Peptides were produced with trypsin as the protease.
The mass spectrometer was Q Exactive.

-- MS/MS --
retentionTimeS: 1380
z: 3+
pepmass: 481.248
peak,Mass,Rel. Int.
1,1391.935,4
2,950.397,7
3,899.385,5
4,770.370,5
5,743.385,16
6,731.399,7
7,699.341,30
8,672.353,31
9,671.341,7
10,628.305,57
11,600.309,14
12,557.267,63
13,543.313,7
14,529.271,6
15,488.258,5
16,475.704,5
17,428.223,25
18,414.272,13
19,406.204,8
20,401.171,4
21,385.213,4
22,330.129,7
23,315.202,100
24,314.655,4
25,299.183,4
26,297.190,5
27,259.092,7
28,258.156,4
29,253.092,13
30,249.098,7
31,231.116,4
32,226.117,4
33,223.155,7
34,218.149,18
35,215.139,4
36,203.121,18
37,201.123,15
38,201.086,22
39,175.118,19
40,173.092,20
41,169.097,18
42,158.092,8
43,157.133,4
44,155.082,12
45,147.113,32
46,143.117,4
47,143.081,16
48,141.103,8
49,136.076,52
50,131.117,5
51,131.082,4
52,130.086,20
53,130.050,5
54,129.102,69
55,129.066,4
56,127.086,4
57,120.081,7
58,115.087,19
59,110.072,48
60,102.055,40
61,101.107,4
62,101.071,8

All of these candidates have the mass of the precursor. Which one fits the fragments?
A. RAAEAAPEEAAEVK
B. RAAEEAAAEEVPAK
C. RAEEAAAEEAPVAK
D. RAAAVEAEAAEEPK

Answer: B

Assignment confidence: firm
Labelled peaks:
315.202 y3
129.102 y1-H2O
557.267 b5
628.305 b6
102.055 imm E
147.113 y1
672.353 y6
699.341 b7
428.223 b4
201.086 int(AE)
130.086 y1-NH3
173.092 int(AE-CO)
115.087 int(AA-CO)
218.149 y2
169.097 int(PA)
743.385 y7
143.081 int(AA)
201.123 y2-NH3
600.309 a6
414.272 y4
141.103 int(PA-CO)
330.129 int(AEE)
671.341 a7
259.092 int(EE)
543.313 y5
529.271 a5
297.190 y3-H2O
770.370 b8
101.107 imm K
299.183 b3
314.655 b6^2